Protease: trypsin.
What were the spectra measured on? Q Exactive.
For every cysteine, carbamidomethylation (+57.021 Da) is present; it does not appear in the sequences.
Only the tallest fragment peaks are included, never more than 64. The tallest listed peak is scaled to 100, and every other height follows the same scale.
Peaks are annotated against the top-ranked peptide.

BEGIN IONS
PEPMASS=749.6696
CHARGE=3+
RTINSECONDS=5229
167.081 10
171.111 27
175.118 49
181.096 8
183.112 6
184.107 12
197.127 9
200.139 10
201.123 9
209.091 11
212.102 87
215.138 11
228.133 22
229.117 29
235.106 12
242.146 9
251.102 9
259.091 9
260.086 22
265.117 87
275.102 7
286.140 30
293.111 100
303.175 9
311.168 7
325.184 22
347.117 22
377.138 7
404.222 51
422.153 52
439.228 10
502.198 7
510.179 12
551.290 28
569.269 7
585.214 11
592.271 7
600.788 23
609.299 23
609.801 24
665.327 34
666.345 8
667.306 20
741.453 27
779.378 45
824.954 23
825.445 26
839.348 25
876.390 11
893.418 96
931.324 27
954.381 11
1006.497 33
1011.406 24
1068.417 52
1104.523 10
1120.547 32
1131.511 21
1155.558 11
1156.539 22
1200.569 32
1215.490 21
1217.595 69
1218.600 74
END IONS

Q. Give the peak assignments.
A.
ion	m/z
y1	175.118
PN-CO internal	184.107
VP internal	197.127
NL-CO internal	200.139
PN internal	212.102
NL internal	228.133
YS internal	251.102
EE internal	259.091
SGD internal	260.086
a2	265.117
b2-H2O	275.102
b2	293.111
y2	303.175
VPN internal	311.168
PNL internal	325.184
SSGD internal	347.117
y3	404.222
b3	422.153
PNLN internal	439.228
y4	551.290
b4	585.214
y10-NH3++	600.788
y10++	609.299
y10++ isotope	609.801
y5	665.327
PNLNNN internal	667.306
y6	779.378
y7-NH3	876.390
y7	893.418
b8	931.324
y8	1006.497
y9	1120.547
y10-NH3	1200.569
y10	1217.595
y10 isotope	1218.600

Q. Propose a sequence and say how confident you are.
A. YEEYSSGDVPNLNNNFTQR (99%)

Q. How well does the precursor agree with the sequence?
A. Theoretical m/z = 749.6698, thus error = -0.3 ppm.

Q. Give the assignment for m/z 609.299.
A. For m/z 609.299, the assignment is y10++: the last 10 residues (PNLNNNFTQR), charge 2+.